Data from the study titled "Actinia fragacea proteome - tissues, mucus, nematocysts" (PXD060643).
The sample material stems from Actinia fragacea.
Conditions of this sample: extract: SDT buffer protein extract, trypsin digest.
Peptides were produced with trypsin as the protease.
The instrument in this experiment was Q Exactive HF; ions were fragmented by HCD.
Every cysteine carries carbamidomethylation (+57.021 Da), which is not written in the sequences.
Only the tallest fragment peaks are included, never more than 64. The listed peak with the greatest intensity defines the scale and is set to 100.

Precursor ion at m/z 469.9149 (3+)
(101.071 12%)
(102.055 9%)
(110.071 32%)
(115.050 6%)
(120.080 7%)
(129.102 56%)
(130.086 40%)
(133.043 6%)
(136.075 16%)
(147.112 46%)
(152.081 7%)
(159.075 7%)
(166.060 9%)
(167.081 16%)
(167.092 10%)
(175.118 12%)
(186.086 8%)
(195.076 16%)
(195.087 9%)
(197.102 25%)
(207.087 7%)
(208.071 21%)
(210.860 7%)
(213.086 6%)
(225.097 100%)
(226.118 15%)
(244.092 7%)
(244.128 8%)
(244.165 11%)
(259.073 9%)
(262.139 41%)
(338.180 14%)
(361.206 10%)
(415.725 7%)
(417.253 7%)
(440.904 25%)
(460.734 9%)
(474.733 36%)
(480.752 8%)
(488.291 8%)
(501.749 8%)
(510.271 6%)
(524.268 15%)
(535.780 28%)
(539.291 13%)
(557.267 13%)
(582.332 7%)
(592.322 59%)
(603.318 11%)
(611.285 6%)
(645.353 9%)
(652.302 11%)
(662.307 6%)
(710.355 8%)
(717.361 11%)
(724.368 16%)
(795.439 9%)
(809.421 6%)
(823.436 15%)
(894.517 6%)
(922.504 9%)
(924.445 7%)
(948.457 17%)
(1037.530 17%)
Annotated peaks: 147.112 y1 +K, 262.139 y2 +D, 361.206 y3 +V, 645.353 y6 +GQV, 535.780 y10(2+), 592.322 y11(2+) +L, 440.904 y12(3+) +H, 225.097 b2 +SH, 338.180 b3 +L, 948.457 b9, 474.733 b9(2+), 524.268 b10(2+) +V, 129.102 y1-H2O, 130.086 y1-NH3, 244.128 y2-H2O, 207.087 b2-H2O, 197.102 a2, 186.086 int(GQ), 213.086 int(PD), 101.071 immonium Q, 110.071 immonium H
Peptide: SHLGRPDGQVVDK [0.99]
Modified residues: none
Formula: C59H98N20O20
Theoretical neutral mass: 1406.7266 Da
Mass error: -2.7 ppm
Bonds covered: 8 of 12
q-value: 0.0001
From protein: Phosphoglycerate kinase (LOC116299999, A0A6P8IBD6)
Position in protein: 61-73
Observed mass: 1406.723 Da
Termini: one end was not made by the enzyme